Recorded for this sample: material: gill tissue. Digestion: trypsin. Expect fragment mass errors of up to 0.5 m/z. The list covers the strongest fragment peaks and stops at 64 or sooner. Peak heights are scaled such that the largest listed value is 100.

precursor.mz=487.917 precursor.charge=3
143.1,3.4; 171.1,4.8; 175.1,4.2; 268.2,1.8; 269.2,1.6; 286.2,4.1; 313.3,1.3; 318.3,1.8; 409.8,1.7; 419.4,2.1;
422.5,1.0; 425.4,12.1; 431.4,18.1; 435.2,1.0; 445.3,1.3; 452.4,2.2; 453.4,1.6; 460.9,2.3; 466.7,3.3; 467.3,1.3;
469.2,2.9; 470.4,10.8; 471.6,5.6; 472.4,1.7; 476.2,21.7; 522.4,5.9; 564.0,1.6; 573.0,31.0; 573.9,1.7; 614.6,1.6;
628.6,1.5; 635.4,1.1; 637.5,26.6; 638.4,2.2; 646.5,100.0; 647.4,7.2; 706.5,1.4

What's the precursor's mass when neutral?
1460.729 Da = 3 × (m/z − 1.00728).

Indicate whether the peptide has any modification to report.
Affirmative: oxidation on M3.

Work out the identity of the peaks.
mz,ion
522.4,y10++
573.0,y11++ +T
646.5,y12++ +M(ox)
431.4,y12+++
469.2,y13+++ +L
171.1,b2 +GL
419.4,b4 +M(ox)T
637.5,y12-H2O++
425.4,y12-H2O+++
143.1,a2

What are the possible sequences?
GLM(ox)TTVHASTATQK
Confidence: 99%

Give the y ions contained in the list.
y10, y11, y12 and y13.

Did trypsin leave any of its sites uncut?
Zero missed sites.